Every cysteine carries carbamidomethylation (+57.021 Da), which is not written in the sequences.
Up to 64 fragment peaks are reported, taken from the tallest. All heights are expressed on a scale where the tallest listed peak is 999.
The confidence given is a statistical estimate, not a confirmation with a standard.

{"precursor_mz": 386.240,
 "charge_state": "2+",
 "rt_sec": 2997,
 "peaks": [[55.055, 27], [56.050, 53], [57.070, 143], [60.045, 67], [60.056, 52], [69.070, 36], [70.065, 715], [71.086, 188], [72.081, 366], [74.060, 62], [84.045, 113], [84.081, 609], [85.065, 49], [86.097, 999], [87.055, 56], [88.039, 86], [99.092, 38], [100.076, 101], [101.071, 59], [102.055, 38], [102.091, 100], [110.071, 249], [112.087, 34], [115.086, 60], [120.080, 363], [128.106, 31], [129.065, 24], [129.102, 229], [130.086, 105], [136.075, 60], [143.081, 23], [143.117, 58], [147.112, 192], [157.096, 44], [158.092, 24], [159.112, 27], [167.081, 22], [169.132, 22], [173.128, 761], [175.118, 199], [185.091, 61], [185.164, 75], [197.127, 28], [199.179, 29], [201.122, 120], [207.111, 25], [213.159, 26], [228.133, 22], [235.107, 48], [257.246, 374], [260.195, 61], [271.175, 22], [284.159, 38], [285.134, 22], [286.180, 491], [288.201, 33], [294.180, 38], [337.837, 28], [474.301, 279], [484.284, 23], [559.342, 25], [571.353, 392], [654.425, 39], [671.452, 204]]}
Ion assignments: 175.118: y(1), 288.201: y(2), 474.301: y(4), 571.353: y(5), 286.180: y(5)(2+), 201.122: b(2), 158.092: y(1)-NH3, 271.175: y(2)-NH3, 60.045: a(1), 173.128: a(2), 157.096: internal-PS-CO, 167.081: internal-PS-H2O, 185.091: internal-PS, 185.164: internal-VL-CO, 213.159: internal-VL, 284.159: internal-PSV, 70.065: immonium P, 72.081: immonium V, 86.097: immonium L/I, 112.087: immonium R-NH3
ID: SIPSVLR (favoured, 75%); another sequence or form (outside chance, 25%)

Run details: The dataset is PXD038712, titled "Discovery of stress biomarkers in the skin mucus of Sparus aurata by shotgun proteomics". Sample organism: Sparus aurata. Peptides were generated by digestion with trypsin. MS instrument: Q Exactive.